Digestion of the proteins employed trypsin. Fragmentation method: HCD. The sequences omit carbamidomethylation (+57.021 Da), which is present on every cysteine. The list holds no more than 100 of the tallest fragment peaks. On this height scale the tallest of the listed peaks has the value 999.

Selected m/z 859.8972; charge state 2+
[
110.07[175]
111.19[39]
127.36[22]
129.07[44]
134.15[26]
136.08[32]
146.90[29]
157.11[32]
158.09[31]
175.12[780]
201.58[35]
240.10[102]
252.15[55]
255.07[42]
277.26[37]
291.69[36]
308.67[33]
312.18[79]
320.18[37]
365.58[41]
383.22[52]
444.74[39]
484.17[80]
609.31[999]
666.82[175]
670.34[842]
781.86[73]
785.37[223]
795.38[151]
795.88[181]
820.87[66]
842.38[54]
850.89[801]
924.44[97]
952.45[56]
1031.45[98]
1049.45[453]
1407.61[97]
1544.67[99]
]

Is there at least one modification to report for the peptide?
No, nothing to report.

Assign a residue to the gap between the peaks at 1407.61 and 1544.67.
Taking the difference yields 137.06, in agreement with histidine (H), residue mass 137.06.

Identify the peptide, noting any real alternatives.
EQEDYIRDWTAHR [very strong]

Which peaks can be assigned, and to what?
609.31,y(9)++
670.34,y(5)+
850.89,p-H2O++
175.12,y(1)+
1049.45,b(8)+
785.37,y(6)+
795.88,y(12)++ isotope
666.82,y(10)++
110.07,imm. H
795.38,y(12)++
240.10,b(2)-H2O+
1544.67,b(12)+
1031.45,b(8)-H2O+
1407.61,b(11)+
924.44,y(7)-NH3+
484.17,b(4)-H2O+
312.18,y(2)+
383.22,y(3)+
136.08,imm. Y
157.11,y(1)-H2O+
158.09,y(1)-NH3+

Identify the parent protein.
Centrosomal protein of 170 kDa (CEP170, Q5SW79), residues 1287 to 1299 (not unique: other genes encoding it, 1).

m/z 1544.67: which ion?
m/z 1544.67 = b(12)+; the first 12 residues (EQEDYIRDWTAH), charge 1+.

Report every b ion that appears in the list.
b8, b11 and b12.